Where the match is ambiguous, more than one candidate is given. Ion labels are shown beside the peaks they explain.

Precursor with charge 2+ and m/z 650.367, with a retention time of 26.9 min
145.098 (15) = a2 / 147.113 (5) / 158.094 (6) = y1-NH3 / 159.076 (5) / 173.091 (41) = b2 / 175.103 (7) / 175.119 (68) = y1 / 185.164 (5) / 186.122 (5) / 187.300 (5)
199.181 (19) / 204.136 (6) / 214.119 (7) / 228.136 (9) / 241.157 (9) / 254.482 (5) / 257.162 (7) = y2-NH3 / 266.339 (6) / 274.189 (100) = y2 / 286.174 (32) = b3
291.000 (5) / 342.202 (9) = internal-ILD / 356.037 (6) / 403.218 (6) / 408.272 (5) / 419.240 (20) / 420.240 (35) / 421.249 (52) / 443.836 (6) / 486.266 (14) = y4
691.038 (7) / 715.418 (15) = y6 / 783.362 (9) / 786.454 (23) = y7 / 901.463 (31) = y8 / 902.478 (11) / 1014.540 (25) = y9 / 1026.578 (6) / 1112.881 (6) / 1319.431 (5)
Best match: TAILDATKPDVR
Assignment confidence: 99%
Next best: none
Cleavages seen: 8 of 11; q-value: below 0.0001; Source protein: Anti-sigma-K factor RskA (rskA, A0ABD4PZM4); Residues: 72-83; Species: Mycobacterium tuberculosis; Observed mass: 1298.719 Da

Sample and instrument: Source organism: Mycobacterium tuberculosis. Sample details: material: cells; medium: Middlebrook 7H9 with OADC; extract: whole-cell lysate, in-gel trypsin digest. Enzyme: trypsin. Spectra from Q Exactive.